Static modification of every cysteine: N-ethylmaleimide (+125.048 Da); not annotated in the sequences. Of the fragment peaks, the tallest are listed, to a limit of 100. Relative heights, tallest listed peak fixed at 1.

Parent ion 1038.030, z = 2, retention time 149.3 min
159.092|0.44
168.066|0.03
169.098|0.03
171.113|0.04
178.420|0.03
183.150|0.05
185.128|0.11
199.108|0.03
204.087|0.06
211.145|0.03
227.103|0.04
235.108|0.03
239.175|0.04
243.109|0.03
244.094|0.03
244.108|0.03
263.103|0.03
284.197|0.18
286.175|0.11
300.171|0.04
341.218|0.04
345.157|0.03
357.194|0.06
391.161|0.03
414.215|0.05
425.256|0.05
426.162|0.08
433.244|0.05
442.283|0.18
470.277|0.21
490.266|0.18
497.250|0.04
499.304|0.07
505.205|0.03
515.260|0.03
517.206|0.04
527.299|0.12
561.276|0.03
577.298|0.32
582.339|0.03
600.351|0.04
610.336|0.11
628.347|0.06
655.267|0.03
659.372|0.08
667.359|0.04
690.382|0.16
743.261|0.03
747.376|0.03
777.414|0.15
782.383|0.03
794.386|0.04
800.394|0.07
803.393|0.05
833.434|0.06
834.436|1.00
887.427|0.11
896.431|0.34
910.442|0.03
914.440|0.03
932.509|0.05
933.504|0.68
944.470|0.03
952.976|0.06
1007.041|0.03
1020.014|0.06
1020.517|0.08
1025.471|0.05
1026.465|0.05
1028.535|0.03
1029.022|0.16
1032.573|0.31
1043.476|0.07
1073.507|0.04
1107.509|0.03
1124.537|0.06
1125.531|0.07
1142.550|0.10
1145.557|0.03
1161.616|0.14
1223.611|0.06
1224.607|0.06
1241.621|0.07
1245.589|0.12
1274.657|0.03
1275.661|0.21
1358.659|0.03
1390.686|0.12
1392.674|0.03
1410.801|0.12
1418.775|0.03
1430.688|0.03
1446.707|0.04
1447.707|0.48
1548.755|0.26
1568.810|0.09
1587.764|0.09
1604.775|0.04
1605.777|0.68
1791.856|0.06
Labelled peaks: 159.092 Imm-W, 171.113 b2, 185.128 y1, 244.094 int. NE, 244.108 int. WG, 284.197 b3, 286.175 y2, 300.171 int. LW, 345.157 int. WGT, 357.194 int. GLW, 414.215 int. GLWG, 433.244 y3, 442.283 a4, 470.277 b4, 490.266 y4, 499.304 a5, 527.299 b5, 577.298 y5, 600.351 a6, 610.336 b6-H2O, 628.347 b6, 667.359 b7-H2O, 690.382 y6, 777.414 y7, 782.383 b8-H2O, 794.386 y16-H2O++, 800.394 b8, 803.393 y16++, 834.436 y8, 887.427 y17-H2O++, 896.431 y17++, 914.440 b9, 933.504 y9, 944.470 y18-NH3++, 952.976 y18++, 1025.471 b10-H2O, 1029.022 precursor-H2O++, 1032.573 y10, 1043.476 b10, 1124.537 b11-H2O, 1125.531 b11-NH3, 1142.550 b11, 1161.616 y11, 1223.611 b12-H2O, 1224.607 b12-H2O 13C, 1241.621 b12, 1275.661 y12, 1390.686 y13, 1430.688 y14-NH3, 1447.707 y14, 1548.755 y15, 1587.764 y16-H2O, 1605.777 y16, 1791.856 y17
Putative peptide: LGLWGTGDNEVVGSLSGFTR(+10.01)
Certainty: 99%
PTMs: a heavy SILAC label on R20; Molecular formula: C85[13C]6H141N21[15N]4O30; Explained intensity: 81%; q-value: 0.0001

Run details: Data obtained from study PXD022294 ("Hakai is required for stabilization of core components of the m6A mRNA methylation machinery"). Sample species: Drosophila melanogaster. The sample: strain: S2R+; material: cells; silac mix: Hakai knockdown (heavy) vs lacZ control knockdown (light), forward. Proteins were proteolysed with trypsin. Setup: Q Exactive Plus, HCD.